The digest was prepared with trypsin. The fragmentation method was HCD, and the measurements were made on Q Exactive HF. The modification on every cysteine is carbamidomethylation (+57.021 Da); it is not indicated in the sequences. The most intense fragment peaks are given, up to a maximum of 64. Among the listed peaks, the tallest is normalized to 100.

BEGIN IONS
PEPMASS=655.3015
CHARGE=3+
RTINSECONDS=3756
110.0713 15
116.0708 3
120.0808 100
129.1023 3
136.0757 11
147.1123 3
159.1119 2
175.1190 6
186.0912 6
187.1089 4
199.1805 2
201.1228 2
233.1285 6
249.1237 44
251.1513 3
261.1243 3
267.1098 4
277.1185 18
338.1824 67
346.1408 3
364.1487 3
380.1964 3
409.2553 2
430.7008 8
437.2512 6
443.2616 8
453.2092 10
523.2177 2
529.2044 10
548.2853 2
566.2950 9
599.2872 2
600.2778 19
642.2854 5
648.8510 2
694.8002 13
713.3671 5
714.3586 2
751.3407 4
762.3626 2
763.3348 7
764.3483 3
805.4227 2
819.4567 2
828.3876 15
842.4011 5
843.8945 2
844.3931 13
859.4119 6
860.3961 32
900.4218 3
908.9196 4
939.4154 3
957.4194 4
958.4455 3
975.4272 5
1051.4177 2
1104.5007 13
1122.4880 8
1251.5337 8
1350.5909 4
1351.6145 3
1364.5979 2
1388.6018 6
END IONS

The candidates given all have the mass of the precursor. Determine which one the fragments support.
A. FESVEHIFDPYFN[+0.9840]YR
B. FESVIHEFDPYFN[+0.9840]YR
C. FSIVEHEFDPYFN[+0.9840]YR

The peptide is FESVIHEFDPYFN[+0.9840]YR (B).

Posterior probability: 0.99
Matched peaks:
110.0713	H immonium
120.0808	F immonium
136.0757	Y immonium
159.1119	internal SV-28
175.1190	y1
187.1089	internal SV
233.1285	internal PY-28
249.1237	a2
251.1513	internal IH
261.1243	internal PY
267.1098	internal HE
277.1185	b2
338.1824	y2
346.1408	b3-18
364.1487	b3
380.1964	internal IHE
430.7008	y6^2
437.2512	internal SVIH
453.2092	y3
523.2177	internal FDPY
529.2044	internal HEFD
600.2778	y4
694.8002	y10^2
713.3671	b6
751.3407	y11^2
763.3348	y5
842.4011	b7
844.3931	y13^2
860.3961	y6
908.9196	y14^2
957.4194	y7-18
975.4272	y7
1104.5007	b9
1122.4880	y8
1251.5337	y9
1388.6018	y10